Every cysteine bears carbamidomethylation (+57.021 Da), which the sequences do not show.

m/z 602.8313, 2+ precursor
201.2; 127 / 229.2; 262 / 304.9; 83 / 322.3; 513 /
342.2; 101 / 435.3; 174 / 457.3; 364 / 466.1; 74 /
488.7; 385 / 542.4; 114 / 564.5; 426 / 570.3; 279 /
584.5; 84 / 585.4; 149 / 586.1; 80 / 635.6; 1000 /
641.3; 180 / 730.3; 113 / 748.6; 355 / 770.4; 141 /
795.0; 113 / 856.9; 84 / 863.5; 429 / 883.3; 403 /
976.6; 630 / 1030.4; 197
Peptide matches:
1. DILDIAEIFR (confident)
PTMs: none | Chemical formula: C55H89N13O17 | Monoisotopic mass: 1203.6499 Da | Matched intensity: 89% | Bond coverage: 8 of 9 | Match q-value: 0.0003 | Precursor neutral mass: 1203.648 Da
Peak labels:
m/z 322.3: y2
m/z 435.3: y3
m/z 564.5: y4
m/z 635.6: y5
m/z 748.6: y6
m/z 863.5: y7
m/z 976.6: y8
m/z 488.7: y8^2
m/z 229.2: b2
m/z 342.2: b3
m/z 457.3: b4
m/z 570.3: b5
m/z 641.3: b6
m/z 770.4: b7
m/z 883.3: b8
m/z 1030.4: b9
m/z 201.2: a2
m/z 542.4: a5

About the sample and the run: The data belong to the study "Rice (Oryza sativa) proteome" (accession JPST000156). The material is from Oryza sativa. Conditions of this sample: material: undifferentiated cultured cells; extract: tryptic digest. The proteins had been digested by trypsin. MS instrument: LTQ Orbitrap. Fragments were measured at unit resolution, so match them within 0.5 m/z.